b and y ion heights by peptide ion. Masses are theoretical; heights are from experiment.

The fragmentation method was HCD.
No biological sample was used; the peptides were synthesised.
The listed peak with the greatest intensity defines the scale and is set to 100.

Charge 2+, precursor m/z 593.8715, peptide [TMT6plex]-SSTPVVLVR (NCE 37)
    <175.119, 63> "y1"
    <274.187, 7> "y2"
    <317.202, 14> "b1"
    <387.271, 6> "y3"
    <404.234, 14> "b2"
    <486.340, 5> "y4"
    <505.282, 47> "b3"
    <602.335, 2> "b4"
    <682.461, 32> "y6"
    <701.403, 100> "b5"
    <783.509, 9> "y7"
    <800.472, 88> "b6"
    <870.541, 24> "y8"
    <913.556, 38> "b7"
    <1012.624, 16> "b8"

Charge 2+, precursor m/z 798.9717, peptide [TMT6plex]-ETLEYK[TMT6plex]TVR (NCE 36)
    <175.119, 100> "y1"
    <274.187, 17> "y2"
    <359.213, 61> "b1"
    <375.235, 11> "y3"
    <448.282, 17> "y5++"
    <460.260, 28> "b2"
    <569.345, 7> "y7++"
    <573.345, 15> "b3"
    <611.858, 10> "b6++"
    <619.869, 23> "y8++"
    <662.382, 22> "b7++"
    <702.387, 49> "b4"
    <711.916, 39> "b8++"
    <865.450, 11> "b5"
    <895.556, 42> "y5"
    <1024.599, 29> "y6"
    <1137.683, 27> "y7"
    <1222.708, 17> "b6"
    <1238.731, 59> "y8"
    <1323.756, 17> "b7"
    <1422.824, 53> "b8"

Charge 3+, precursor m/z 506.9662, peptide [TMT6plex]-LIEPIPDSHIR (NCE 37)
    <175.119, 9> "y1"
    <256.651, 2> "y4++"
    <288.203, 3> "y2"
    <343.254, 14> "b1"
    <362.690, 13> "y6++"
    <425.262, 2> "y3"
    <456.338, 25> "b2"
    <512.294, 31> "y4"
    <585.381, 100> "b3"
    <627.321, 15> "y5"
    <682.434, 13> "b4"
    <724.374, 60> "y6"
    <795.518, 5> "b5"
    <837.458, 1> "y7"
    <934.510, 1> "y8"

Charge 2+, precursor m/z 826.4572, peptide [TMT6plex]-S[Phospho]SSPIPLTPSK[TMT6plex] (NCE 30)
    <376.276, 14> "y1"
    <397.169, 16> "b1"
    <436.276, 3> "y6++"
    <463.308, 3> "y2"
    <484.201, 3> "b2"
    <560.361, 79> "y3"
    <571.233, 14> "b3"
    <661.408, 30> "y4"
    <668.285, 2> "b4"
    <774.492, 4> "y5"
    <781.369, 52> "b5"
    <871.545, 100> "y6"
    <984.629, 3> "y7"
    <991.506, 7> "b7"
    <1081.682, 24> "y8"
    <1092.554, 2> "b8"
    <1168.714, 5> "y9"
    <1255.746, 6> "y10"

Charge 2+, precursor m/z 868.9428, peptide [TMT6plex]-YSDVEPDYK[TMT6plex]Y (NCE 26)
    <393.234, 24> "b1"
    <480.266, 9> "b2"
    <539.339, 12> "y2"
    <595.292, 84> "b3"
    <694.361, 24> "b4"
    <702.402, 100> "y3"
    <778.406, 66> "b9++"
    <817.429, 4> "y4"
    <823.404, 90> "b5"
    <914.482, 94> "y5"
    <920.456, 2> "b6"
    <1035.483, 82> "b7"
    <1043.525, 23> "y6"
    <1142.593, 55> "y7"
    <1198.547, 7> "b8"
    <1257.620, 8> "y8"
    <1344.652, 25> "y9"

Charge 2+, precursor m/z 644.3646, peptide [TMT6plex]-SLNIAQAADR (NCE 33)
    <175.119, 100> "y1"
    <290.146, 3> "y2"
    <317.202, 25> "b1"
    <361.183, 3> "y3"
    <430.286, 14> "b2"
    <432.220, 6> "y4"
    <544.329, 25> "b3"
    <560.279, 4> "y5"
    <631.316, 15> "y6"
    <657.413, 28> "b4"
    <728.450, 22> "b5"
    <744.400, 6> "y7"
    <856.509, 13> "b6"
    <858.443, 10> "y8"
    <927.546, 8> "b7"
    <971.527, 9> "y9"
    <998.583, 4> "b8"
    <1113.610, 23> "b9"

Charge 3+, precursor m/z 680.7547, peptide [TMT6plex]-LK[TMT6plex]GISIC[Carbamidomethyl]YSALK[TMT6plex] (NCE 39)
    <343.254, 22> "b1"
    <350.760, 8> "b2++"
    <376.276, 100> "y1"
    <379.270, 17> "b3++"
    <435.812, 33> "b4++"
    <479.328, 69> "b5++"
    <489.360, 33> "y2"
    <535.871, 23> "b6++"
    <560.397, 28> "y3"
    <615.886, 47> "b7++"
    <647.429, 48> "y4"
    <697.418, 15> "b8++"
    <740.934, 18> "b9++"
    <776.452, 9> "b10++"
    <810.492, 20> "y5"
    <832.994, 4> "b11++"
    <849.505, 6> "y11++"
    <870.618, 5> "b4"
    <957.650, 6> "b5"
    <970.523, 15> "y6"
    <1070.734, 5> "b6"
    <1083.607, 3> "y7"
    <1170.639, 6> "y8"

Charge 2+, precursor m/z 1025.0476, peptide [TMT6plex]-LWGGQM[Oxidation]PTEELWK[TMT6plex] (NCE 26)
    <343.254, 100> "b1"
    <376.276, 75> "y1"
    <529.334, 75> "b2"
    <562.355, 50> "y2"
    <586.355, 25> "b3"
    <675.439, 50> "y3"
    <771.435, 50> "b5"
    <804.482, 25> "y4"
    <853.924, 50> "y12++"
    <918.471, 75> "b6"
    <1131.625, 75> "y7"

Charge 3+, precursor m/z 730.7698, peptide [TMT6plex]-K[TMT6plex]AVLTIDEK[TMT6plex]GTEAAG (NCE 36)
    <147.076, 12> "y2"
    <218.114, 5> "y3"
    <294.218, 11> "b1++"
    <329.736, 41> "b2++"
    <379.270, 100> "b3++"
    <435.812, 75> "b4++"
    <486.336, 80> "b5++"
    <542.878, 23> "b6++"
    <587.428, 10> "b1"
    <600.392, 79> "b7++"
    <664.913, 14> "b8++"
    <757.534, 14> "b3"
    <843.542, 9> "b9++"
    <862.483, 12> "y7"
    <870.618, 10> "b4"
    <872.053, 5> "b10++"
    <922.577, 5> "b11++"
    <971.665, 6> "b5"
    <987.098, 12> "b12++"
    <991.526, 15> "y8"
    <1022.617, 4> "b13++"
    <1084.749, 2> "b6"
    <1106.553, 17> "y9"
    <1199.776, 7> "b7"
    <1219.637, 7> "y10"
    <1320.684, 10> "y11"
    <1328.819, 4> "b8"
    <1433.769, 6> "y12"

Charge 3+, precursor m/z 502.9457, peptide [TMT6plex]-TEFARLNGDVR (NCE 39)
    <175.119, 24> "y1"
    <274.187, 100> "y2"
    <331.218, 3> "b1"
    <417.737, 4> "b5++"
    <446.236, 2> "y4"
    <460.260, 11> "b2"
    <524.288, 2> "y9++"
    <531.301, 2> "b7++"
    <559.811, 3> "b8++"
    <560.279, 4> "y5"
    <588.810, 1> "y10++"
    <607.329, 9> "b3"
    <617.325, 64> "b9++"
    <666.859, 2> "b10++"
    <673.363, 4> "y6"
    <678.366, 4> "b4"

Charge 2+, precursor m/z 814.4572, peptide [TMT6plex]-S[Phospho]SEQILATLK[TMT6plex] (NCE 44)
    <376.276, 100> "y1"
    <489.360, 41> "y2"
    <590.407, 39> "y3"
    <613.243, 10> "b3"
    <661.445, 33> "y4"
    <741.302, 18> "b4"
    <774.529, 21> "y5"
    <854.386, 6> "b5"
    <1015.671, 3> "y7"

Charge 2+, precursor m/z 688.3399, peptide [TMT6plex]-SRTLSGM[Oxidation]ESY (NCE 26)
    <182.081, 18> "y1"
    <269.113, 28> "y2"
    <398.156, 5> "y3"
    <416.248, 5> "b6++"
    <489.766, 10> "b7++"
    <554.287, 82> "b8++"
    <597.803, 100> "b9++"
    <774.467, 7> "b5"
    <831.489, 6> "b6"
    <978.524, 6> "b7"
    <1059.478, 6> "y9"
    <1107.567, 15> "b8"
    <1194.599, 7> "b9"

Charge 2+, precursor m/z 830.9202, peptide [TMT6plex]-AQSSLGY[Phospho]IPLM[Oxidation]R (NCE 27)
    <175.119, 80> "y1"
    <301.207, 68> "b1"
    <322.154, 72> "y2"
    <429.266, 55> "b2"
    <516.298, 34> "b3"
    <532.291, 100> "y4"
    <603.330, 34> "b4"
    <645.375, 18> "y5"
    <716.414, 46> "b5"
    <773.435, 19> "b6"
    <888.405, 8> "y6"
    <945.426, 30> "y7"
    <1016.465, 31> "b7"
    <1058.510, 12> "y8"
    <1129.549, 97> "b8"
    <1145.542, 14> "y9"
    <1232.574, 21> "y10"
    <1339.686, 34> "b10"
    <1486.721, 16> "b11"